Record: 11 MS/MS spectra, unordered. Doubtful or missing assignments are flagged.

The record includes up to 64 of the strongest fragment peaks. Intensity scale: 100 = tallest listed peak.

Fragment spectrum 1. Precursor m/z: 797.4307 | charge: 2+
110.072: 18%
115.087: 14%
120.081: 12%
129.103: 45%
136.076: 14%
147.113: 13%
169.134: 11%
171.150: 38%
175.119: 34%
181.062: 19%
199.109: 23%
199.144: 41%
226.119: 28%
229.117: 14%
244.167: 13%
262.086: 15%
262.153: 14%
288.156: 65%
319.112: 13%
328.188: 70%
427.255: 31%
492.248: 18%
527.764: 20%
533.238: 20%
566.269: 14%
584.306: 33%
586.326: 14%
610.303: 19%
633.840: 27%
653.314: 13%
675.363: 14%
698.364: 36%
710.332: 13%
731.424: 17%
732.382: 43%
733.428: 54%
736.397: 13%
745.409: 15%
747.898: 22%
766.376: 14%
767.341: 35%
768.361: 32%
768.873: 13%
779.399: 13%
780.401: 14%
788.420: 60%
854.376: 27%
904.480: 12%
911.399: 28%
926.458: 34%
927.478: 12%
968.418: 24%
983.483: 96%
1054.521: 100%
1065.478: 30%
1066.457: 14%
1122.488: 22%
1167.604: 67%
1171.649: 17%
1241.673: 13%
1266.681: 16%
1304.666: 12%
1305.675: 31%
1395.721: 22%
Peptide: VVEVLAGH(+57.02)GHLYSR 75%
Peak labels: y1 = 175.119 | y2 = 262.153 | y5 = 675.363 | y6 = 732.382 | y7 = 926.458 | y8 = 983.483 | y8++ = 492.248 | y9 = 1054.521 | y9++ = 527.764 | y10 = 1167.604 | y10++ = 584.306 | y11 = 1266.681 | y11++ = 633.840 | y12 = 1395.721 | y12++ = 698.364 | y13++ = 747.898 | b2 = 199.144 | b3 = 328.188 | b4 = 427.255 | a2 = 171.150 | prec-H2O++ = 788.420 | internal VE = 229.117 | immonium H = 110.072 | immonium Y = 136.076

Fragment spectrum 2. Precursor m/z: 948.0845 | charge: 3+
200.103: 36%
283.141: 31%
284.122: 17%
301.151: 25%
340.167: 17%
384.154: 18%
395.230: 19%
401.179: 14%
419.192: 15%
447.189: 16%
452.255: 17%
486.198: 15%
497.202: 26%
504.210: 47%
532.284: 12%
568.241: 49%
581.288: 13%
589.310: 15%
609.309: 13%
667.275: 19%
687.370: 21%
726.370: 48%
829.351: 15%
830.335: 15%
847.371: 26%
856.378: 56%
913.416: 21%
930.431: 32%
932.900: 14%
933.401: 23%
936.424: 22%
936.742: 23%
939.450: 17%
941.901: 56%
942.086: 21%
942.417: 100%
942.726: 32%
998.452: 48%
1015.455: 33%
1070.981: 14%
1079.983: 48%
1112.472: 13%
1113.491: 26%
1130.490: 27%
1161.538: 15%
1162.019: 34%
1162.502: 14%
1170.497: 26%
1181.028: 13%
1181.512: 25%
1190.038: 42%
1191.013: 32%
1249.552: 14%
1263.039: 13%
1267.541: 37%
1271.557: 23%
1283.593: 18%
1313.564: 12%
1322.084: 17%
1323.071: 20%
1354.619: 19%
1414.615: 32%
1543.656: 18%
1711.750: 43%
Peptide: QATYGYYLGNPAEFHDSSDHH(+57.02)TFK 55%; or QATYGYYLGNPAEFHDSSDH(+57.02)HTFK 20%
Same sequence; the site is what is uncertain.
Peak labels, taking the likeliest candidate: y3 = 395.230 | y4 = 589.310 | y5 = 726.370 | y8 = 1015.455 | y9 = 1130.490 | y10 = 1267.541 | y11 = 1414.615 | y12 = 1543.656 | y14 = 1711.750 | y14++ = 856.378 | y16++ = 941.901 | y17++ = 998.452 | y18++ = 1079.983 | y21++ = 1271.557 | y22++ = 1322.084 | b2 = 200.103 | b3 = 301.151 | b7 = 847.371 | y9-H2O = 1112.472 | y16-H2O++ = 932.900 | y16-NH3++ = 933.401 | y18-H2O++ = 1070.981 | y20-H2O++ = 1181.028 | y20-NH3++ = 1181.512 | y21-NH3++ = 1263.039 | y22-NH3++ = 1313.564 | b3-H2O = 283.141 | b3-NH3 = 284.122 | b4-NH3 = 447.189 | b5-NH3 = 504.210 | b6-NH3 = 667.275 | b7-H2O = 829.351 | b7-NH3 = 830.335 | b10-H2O = 1113.491 | prec-H2O+++ = 942.086 | prec-NH3+++ = 942.417 | internal YGY = 384.154

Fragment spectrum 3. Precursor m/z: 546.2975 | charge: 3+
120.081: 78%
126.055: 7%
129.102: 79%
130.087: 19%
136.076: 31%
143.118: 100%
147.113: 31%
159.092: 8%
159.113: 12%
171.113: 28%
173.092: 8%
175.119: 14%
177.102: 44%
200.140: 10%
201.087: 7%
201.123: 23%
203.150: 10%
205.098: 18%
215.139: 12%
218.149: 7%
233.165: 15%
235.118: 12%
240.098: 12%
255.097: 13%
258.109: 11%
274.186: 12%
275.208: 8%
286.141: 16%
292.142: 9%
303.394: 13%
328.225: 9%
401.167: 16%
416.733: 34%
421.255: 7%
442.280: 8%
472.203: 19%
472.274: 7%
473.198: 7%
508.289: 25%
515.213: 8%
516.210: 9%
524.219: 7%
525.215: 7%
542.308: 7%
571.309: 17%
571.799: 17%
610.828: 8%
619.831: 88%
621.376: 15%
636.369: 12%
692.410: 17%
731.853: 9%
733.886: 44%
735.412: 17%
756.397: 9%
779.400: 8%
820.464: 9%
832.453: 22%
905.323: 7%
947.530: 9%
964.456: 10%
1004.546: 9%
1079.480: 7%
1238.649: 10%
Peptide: AVDIPH(+57.02)MDIEALKK 25%; or AVDIPHMDIE(+57.02)ALKK 20%; or AVDIPHM(+57.02)DIEALKK 20%; or AVDIPHMD(+57.02)IEALKK 10%
Same sequence; the site is what is uncertain.
Peak labels, taking the likeliest candidate: y1 = 147.113 | y2 = 275.208 | y8 = 947.530 | y9++ = 571.309 | y10 = 1238.649 | y10++ = 619.831 | y12++ = 733.886 | b2 = 171.113 | b3 = 286.141 | y1-H2O = 129.102 | y1-NH3 = 130.087 | y10-H2O++ = 610.828 | a2 = 143.118

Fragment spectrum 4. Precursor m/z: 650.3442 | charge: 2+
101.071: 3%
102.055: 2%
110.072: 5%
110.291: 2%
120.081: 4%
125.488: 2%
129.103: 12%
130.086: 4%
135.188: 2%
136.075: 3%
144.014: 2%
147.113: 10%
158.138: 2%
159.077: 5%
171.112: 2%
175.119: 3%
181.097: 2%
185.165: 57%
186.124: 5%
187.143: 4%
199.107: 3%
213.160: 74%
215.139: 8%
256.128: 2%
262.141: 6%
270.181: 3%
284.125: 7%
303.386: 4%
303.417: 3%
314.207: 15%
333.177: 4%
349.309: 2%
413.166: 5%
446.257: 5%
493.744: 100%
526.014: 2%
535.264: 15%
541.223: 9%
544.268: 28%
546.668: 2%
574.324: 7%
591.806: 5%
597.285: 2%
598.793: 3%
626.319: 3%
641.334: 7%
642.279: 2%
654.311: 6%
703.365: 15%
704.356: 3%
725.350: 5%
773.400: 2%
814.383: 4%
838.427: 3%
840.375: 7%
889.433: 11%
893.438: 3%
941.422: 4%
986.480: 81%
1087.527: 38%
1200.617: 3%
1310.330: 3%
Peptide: VLTPE(+57.02)EQLADK 75%
Peak labels: y1 = 147.113 | y2 = 262.141 | y3 = 333.177 | y4 = 446.257 | y5 = 574.324 | y6 = 703.365 | y7 = 889.433 | y8 = 986.480 | y8++ = 493.744 | y9 = 1087.527 | y9++ = 544.268 | y10 = 1200.617 | b2 = 213.160 | b3 = 314.207 | y1-H2O = 129.103 | y1-NH3 = 130.086 | y9-H2O++ = 535.264 | y10-H2O++ = 591.806 | a2 = 185.165 | prec-H2O++ = 641.334 | internal TP-CO = 171.112 | internal TP-H2O = 181.097 | internal LT-CO = 187.143 | internal TP = 199.107 | internal LT = 215.139 | internal PE(+57.02)-CO = 256.128 | internal PE(+57.02) = 284.125 | internal PE(+57.02)E = 413.166 | internal PE(+57.02)EQ = 541.223 | internal PE(+57.02)EQL = 654.311 | internal PE(+57.02)EQLA = 725.350 | immonium Q = 101.071 | immonium E = 102.055

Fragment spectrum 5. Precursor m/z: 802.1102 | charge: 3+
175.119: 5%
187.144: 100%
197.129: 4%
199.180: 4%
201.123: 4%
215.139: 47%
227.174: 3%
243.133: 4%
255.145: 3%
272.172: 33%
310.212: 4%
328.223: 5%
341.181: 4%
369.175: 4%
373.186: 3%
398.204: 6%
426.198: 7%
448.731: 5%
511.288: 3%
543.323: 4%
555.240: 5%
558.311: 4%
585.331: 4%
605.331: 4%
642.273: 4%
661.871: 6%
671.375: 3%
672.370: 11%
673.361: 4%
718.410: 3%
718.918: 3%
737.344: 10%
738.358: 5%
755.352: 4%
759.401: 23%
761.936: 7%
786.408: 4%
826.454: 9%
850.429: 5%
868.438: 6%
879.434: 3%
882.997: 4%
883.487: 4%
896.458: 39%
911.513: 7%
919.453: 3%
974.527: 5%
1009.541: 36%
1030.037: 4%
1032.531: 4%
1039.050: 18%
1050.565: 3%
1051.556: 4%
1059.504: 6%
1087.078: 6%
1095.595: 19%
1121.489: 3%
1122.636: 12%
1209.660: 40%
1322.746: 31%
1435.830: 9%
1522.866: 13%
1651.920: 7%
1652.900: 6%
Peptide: TLLEGS(-18.01)GLESIISIIHSSLAEPR 85%
Molecular formula: C106H178N28O35 | Matched intensity: 82% | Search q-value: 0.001
Peak labels: y1 = 175.119 | y2 = 272.172 | y5 = 585.331 | y6 = 672.370 | y7 = 759.401 | y8 = 896.458 | y8++ = 448.731 | y9 = 1009.541 | y10 = 1122.636 | y11 = 1209.660 | y11++ = 605.331 | y12 = 1322.746 | y12++ = 661.871 | y13 = 1435.830 | y13++ = 718.410 | y14 = 1522.866 | y14++ = 761.936 | y15 = 1651.920 | y15++ = 826.454 | y16++ = 882.997 | y17++ = 911.513 | y19++ = 974.527 | y20++ = 1039.050 | y21++ = 1095.595 | b2 = 215.139 | b3 = 328.223 | y2-NH3 = 255.145 | y8-NH3 = 879.434 | y20-H2O++ = 1030.037 | y21-NH3++ = 1087.078 | b2-H2O = 197.129 | b3-H2O = 310.212 | a2 = 187.144 | internal LL-CO = 199.180 | internal SI = 201.123 | internal LL = 227.174 | internal LE = 243.133 | internal LEGS(-18.01) = 369.175

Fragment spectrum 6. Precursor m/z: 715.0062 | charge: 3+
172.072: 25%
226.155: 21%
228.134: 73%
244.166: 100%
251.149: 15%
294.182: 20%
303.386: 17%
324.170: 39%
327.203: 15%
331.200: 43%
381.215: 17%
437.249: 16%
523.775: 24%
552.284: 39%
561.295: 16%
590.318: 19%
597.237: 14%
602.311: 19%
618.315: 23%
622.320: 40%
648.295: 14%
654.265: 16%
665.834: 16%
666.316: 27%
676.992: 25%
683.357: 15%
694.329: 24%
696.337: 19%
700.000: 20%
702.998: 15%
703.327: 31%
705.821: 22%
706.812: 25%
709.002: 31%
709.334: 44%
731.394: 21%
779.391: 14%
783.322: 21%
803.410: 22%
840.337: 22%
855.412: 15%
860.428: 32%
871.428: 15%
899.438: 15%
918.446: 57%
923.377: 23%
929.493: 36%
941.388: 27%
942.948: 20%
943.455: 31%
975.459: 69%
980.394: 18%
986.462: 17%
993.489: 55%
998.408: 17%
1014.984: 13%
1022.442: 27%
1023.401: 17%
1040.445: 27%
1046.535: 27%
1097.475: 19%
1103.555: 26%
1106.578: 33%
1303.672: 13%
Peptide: GGSGSHNWGTVKDELTE(+57.02)SPK 70%
Peak labels: y2 = 244.166 | y3 = 331.200 | y5 = 618.315 | y6 = 731.394 | y7 = 860.428 | y8 = 975.459 | y9 = 1103.555 | y9++ = 552.284 | y11 = 1303.672 | y15++ = 899.438 | y16++ = 942.948 | y18++ = 1014.984 | y18+++ = 676.992 | b7 = 597.237 | b8 = 783.322 | b9 = 840.337 | b10 = 941.388 | b11 = 1040.445 | b14++ = 706.812 | y2-H2O = 226.155 | b10-H2O = 923.377 | b11-H2O = 1022.442 | prec-H2O+++ = 709.002 | prec-NH3+++ = 709.334 | y16++ isotope = 943.455

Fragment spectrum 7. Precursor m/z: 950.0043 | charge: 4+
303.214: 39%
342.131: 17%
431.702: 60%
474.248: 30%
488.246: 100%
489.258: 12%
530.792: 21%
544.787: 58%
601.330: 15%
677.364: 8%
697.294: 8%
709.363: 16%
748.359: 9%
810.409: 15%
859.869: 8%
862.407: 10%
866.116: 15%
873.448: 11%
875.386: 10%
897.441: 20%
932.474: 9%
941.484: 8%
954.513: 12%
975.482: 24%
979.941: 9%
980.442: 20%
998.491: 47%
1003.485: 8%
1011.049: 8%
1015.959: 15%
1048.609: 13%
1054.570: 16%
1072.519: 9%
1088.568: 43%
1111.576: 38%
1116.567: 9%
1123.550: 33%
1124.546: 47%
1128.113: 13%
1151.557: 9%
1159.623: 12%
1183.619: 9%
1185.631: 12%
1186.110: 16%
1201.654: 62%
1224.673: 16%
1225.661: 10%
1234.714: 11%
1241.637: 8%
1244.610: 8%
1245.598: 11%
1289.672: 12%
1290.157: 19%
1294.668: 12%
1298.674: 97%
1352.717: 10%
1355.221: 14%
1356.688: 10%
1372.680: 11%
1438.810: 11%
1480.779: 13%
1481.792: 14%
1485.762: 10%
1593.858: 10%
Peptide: IHC(+71.04)SVHNIIIPEDFSIADKIQQILTSTGFSDKR 65%
Peak labels: y2 = 303.214 | y6 = 709.363 | y7 = 810.409 | y8 = 897.441 | y9 = 998.491 | y10 = 1111.576 | y11 = 1224.673 | y12 = 1352.717 | y13 = 1480.779 | y14 = 1593.858 | y17++ = 954.513 | y18++ = 1011.049 | y19++ = 1054.570 | y20++ = 1128.113 | y21++ = 1185.631 | y23++ = 1298.674 | y23+++ = 866.116 | y24++ = 1355.221 | b6 = 748.359 | b7 = 862.407 | b7++ = 431.702 | b8 = 975.482 | b8++ = 488.246 | b9 = 1088.568 | b9++ = 544.787 | b10 = 1201.654 | b10++ = 601.330 | y22-NH3++ = 1241.637 | y23-H2O++ = 1289.672 | y23-NH3++ = 1290.157 | b26-NH3++ = 1485.762 | internal PED = 342.131 | y13 isotope = 1481.792

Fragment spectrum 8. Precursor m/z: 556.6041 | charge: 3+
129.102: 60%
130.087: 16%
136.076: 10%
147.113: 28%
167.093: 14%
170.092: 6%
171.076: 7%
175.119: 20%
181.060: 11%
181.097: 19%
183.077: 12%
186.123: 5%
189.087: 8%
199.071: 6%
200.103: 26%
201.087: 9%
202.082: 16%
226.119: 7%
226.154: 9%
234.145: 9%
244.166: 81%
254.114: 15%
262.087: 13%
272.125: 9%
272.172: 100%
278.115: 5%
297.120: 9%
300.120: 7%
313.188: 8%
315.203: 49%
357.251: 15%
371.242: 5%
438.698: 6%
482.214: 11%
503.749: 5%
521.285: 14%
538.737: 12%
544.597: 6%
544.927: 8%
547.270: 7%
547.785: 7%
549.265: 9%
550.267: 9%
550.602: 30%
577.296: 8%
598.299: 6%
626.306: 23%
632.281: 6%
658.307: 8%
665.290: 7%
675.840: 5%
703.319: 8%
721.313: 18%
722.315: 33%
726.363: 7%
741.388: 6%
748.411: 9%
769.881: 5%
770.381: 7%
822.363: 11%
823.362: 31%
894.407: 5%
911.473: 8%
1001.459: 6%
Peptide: ESTVHIETH(+57.02)QNTSK 50%; or ESTVHIE(+57.02)THQNTSK 20%
Same sequence; the site is what is uncertain.
Peak labels, taking the likeliest candidate: y1 = 147.113 | y2 = 234.145 | y5 = 577.296 | y8 = 1001.459 | y10++ = 626.306 | y11++ = 675.840 | y12++ = 726.363 | y13++ = 769.881 | y1-H2O = 129.102 | y1-NH3 = 130.087 | y9-NH3++ = 549.265 | b2-H2O = 199.071 | b3-H2O = 300.120 | b11-H2O++ = 658.307 | a2 = 189.087 | prec-H2O+++ = 550.602 | y13++ isotope = 770.381

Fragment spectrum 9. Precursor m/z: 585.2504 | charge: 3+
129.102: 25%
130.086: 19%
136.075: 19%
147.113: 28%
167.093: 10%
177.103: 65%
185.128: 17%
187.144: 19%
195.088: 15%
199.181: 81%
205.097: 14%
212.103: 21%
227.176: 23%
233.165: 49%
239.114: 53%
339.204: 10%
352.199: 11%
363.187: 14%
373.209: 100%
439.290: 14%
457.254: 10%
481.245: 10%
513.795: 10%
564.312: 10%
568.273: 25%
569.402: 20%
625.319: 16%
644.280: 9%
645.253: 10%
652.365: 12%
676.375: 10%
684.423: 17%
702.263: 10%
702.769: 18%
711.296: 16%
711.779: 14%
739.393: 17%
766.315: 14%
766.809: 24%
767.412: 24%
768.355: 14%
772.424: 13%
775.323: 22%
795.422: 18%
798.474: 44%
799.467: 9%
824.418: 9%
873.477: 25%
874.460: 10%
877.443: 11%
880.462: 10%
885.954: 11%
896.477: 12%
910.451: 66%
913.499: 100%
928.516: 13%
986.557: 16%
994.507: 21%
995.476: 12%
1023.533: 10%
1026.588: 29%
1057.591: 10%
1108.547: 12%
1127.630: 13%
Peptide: no reliable match

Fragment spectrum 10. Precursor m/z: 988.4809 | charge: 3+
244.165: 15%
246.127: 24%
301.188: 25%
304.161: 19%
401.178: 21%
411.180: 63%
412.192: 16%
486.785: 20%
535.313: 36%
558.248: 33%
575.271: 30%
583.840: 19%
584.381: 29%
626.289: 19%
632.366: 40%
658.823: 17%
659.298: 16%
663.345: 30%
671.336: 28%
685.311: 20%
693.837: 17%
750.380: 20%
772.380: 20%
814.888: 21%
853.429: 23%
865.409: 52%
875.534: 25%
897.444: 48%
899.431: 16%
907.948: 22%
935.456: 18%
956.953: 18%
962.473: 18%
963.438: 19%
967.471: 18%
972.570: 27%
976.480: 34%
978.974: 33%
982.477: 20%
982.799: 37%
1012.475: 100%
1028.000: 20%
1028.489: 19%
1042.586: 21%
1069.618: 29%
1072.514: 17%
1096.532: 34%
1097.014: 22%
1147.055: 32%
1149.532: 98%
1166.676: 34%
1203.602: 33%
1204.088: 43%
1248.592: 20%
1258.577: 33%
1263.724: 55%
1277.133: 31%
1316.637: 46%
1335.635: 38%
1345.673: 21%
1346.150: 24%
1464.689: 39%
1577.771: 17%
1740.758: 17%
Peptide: (+43.01)-MVHFLTHYADKIESVHFSDQFSGPK 25%
Peak labels: y2 = 244.165 | y3 = 301.188 | y6 = 663.345 | y8 = 865.409 | y9 = 1012.475 | y10 = 1149.532 | y10++ = 575.271 | y11 = 1248.592 | y12 = 1335.635 | y13 = 1464.689 | y14 = 1577.771 | y15++ = 853.429 | y18++ = 1028.000 | y19++ = 1096.532 | y20++ = 1147.055 | y21++ = 1203.602 | y22++ = 1277.133 | y23++ = 1345.673 | y23+++ = 897.444 | b3 = 411.180 | b4 = 558.248 | b5 = 671.336 | b6 = 772.380 | b8 = 1072.514 | b10 = 1258.577 | b11++ = 693.837 | b12++ = 750.380 | b13++ = 814.888 | b15++ = 907.948 | b16++ = 976.480 | b11-NH3++ = 685.311 | b15-NH3++ = 899.431 | b16-H2O++ = 967.471 | a2 = 246.127 | prec-H2O+++ = 982.477 | prec-NH3+++ = 982.799

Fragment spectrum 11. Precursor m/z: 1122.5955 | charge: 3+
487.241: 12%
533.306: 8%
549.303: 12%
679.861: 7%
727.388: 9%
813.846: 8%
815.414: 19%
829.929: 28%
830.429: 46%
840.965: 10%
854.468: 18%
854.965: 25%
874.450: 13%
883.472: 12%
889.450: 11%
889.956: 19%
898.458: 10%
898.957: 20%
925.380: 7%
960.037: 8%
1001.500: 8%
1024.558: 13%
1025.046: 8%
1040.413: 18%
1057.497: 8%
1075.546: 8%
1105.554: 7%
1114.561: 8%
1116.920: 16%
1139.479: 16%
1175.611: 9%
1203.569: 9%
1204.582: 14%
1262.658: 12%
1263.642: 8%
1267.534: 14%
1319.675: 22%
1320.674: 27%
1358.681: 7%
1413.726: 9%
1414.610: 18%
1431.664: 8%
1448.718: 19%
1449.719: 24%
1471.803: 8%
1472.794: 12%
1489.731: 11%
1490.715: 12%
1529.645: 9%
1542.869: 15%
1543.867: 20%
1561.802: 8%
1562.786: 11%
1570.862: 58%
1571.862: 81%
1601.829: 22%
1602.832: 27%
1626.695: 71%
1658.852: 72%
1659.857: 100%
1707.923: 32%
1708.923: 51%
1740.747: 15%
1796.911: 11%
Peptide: LNSVQSSERPLFLVHPIEGSTTVFH(+57.02)SLASR 40%
Peak labels: y5 = 533.306 | y6 = 727.388 | y7 = 874.450 | y10 = 1175.611 | y11 = 1262.658 | y12 = 1319.675 | y13 = 1448.718 | y14 = 1561.802 | y15 = 1658.852 | y15++ = 829.929 | y16++ = 898.458 | b9 = 1001.500 | b12++ = 679.861 | b13 = 1471.803 | b14 = 1570.862 | b15 = 1707.923 | b15++ = 854.468 | y16-H2O++ = 889.450 | y16-NH3++ = 889.956 | a14 = 1542.869 | prec-NH3+++ = 1116.920 | y15++ isotope = 830.429 | b15++ isotope = 854.965 | y16++ isotope = 898.957 | y12 isotope = 1320.674 | y13 isotope = 1449.719 | b13 isotope = 1472.794 | a14 isotope = 1543.867 | b14 isotope = 1571.862 | y15 isotope = 1659.857 | b15 isotope = 1708.923

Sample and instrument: The sample derives from Homo sapiens. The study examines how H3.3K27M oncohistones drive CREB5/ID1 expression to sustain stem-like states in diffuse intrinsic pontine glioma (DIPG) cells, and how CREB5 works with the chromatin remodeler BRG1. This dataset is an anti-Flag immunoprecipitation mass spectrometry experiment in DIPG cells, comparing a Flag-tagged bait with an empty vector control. Conditions of this sample: material: cells; extract: anti-Flag immunoprecipitation. The sample was digested using trypsin. The spectra come from Q Exactive HF, and fragmentation was by HCD.